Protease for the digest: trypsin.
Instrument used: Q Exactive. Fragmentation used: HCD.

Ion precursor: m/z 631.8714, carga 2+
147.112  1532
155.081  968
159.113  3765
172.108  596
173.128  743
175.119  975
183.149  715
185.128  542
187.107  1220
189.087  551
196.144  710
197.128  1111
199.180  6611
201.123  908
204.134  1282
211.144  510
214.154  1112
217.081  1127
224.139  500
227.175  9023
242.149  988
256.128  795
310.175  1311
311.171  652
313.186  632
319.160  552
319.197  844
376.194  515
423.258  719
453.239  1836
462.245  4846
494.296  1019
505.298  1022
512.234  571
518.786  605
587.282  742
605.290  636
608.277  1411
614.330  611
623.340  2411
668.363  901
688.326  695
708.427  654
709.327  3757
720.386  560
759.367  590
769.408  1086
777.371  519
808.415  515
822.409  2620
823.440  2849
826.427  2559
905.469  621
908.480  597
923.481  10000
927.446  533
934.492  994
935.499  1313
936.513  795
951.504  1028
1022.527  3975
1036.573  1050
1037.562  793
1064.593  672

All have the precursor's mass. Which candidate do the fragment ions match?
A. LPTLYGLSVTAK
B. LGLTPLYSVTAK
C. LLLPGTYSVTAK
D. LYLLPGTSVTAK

The peptide is LLLPGTYSVTAK (C). b and y ion matches: 4 for A, 4 for B, 11 for C and 3 for D.

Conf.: 99%
Peak identities:
- y9, 923.481
- b2, 227.175
- a2, 199.180
- y9++, 462.245
- int. SV-CO, 159.113
- y8, 826.427
- y9-H2O++, 453.239
- y1, 147.112
- int. SV, 187.107
- y7, 769.408
- y10, 1036.573
- y5, 505.298
- int. PG, 155.081
- y2-NH3, 201.123
- y6, 668.363
- y3, 319.197
- int. PGT, 256.128
- int. LP-CO, 183.149
- int. PGTYSV, 605.290
- y9-H2O, 905.469
- y10++, 518.786
- y8-H2O, 808.415
- int. LP, 211.144
Likely also present: QALQDTLALYK [z=2] - y2 310.175, b3 313.186, y3 423.258, y4 494.296, y6 708.427, y9 1064.593